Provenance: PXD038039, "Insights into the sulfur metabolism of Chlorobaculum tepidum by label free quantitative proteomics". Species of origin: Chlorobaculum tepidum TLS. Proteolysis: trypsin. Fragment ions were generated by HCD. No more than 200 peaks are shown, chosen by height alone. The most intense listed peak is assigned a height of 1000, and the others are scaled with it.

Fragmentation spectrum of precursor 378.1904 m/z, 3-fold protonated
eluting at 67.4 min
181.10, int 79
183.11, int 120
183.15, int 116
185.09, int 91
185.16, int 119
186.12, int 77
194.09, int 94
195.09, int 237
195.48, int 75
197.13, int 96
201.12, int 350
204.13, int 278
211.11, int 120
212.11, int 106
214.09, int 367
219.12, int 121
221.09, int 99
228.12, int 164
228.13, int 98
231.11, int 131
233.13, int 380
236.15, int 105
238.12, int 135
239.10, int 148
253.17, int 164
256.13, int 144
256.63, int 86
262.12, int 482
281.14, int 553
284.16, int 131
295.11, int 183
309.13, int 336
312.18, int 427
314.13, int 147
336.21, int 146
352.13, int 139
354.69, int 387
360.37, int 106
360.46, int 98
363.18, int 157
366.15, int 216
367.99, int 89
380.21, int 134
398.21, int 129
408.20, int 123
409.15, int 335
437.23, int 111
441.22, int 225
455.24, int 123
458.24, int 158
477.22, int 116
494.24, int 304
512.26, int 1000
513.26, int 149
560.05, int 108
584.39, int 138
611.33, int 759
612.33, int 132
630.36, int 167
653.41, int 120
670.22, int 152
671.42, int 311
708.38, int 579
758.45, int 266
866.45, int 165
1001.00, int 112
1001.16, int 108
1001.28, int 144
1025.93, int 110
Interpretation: GGFM[+15.9949]IVGGGHGK
Confidence: 0.99
Modified residues: oxidation on M4 | Elemental formula: C49H77N15O14S | Theoretical neutral mass: 1131.5495 Da | Explained intensity: 32% | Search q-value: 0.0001 | Protein: Ysc84 actin-binding domain-containing protein (CT2216, Q8KAE7) | Residues: 81-92 | Neutral mass: 1131.549 Da | Residues the ladder does not order: G1-F3, G9-H10, G11-K12
Explained peaks: 512.26 y(6), 611.33 y(7), 262.12 b(3), 309.13 GGGH internal, 409.15 b(4), 204.13 y(2), 228.12 y(5)(2+), 458.24 b(5)-CH4SO, 513.26 y(6)+i, 352.13 GFM[+15.9949] internal, 380.21 y(4)-H2O, 612.33 y(7)+i, 398.21 y(4), 408.20 FM[+15.9949]I internal, 455.24 y(5), 186.12 y(2)-H2O